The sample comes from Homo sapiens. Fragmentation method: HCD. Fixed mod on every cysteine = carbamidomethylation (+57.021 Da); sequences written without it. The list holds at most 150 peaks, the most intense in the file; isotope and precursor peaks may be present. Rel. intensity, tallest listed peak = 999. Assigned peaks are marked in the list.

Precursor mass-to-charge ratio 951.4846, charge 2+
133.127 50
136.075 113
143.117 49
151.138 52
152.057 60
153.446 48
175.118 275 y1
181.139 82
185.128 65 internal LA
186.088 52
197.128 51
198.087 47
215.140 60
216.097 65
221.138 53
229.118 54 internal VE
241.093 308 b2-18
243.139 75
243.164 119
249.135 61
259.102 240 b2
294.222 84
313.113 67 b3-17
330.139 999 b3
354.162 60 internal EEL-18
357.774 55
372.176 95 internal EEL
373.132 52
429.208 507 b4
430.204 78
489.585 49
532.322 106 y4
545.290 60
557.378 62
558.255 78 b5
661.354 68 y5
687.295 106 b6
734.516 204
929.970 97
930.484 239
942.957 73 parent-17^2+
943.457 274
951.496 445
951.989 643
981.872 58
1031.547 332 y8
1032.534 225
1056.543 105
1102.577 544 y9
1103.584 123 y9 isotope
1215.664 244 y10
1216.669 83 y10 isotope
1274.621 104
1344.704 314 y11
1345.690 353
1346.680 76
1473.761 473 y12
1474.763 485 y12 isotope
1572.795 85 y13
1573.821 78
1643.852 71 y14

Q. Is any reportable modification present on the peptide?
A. Yes (carbamylation on the N-terminus).

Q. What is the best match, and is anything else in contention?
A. [Carbamyl]-SQAVEELAEQLEQTKR (99%)

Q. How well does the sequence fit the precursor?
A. Calculation gives m/z 951.4818, hence an error of +2.9 ppm.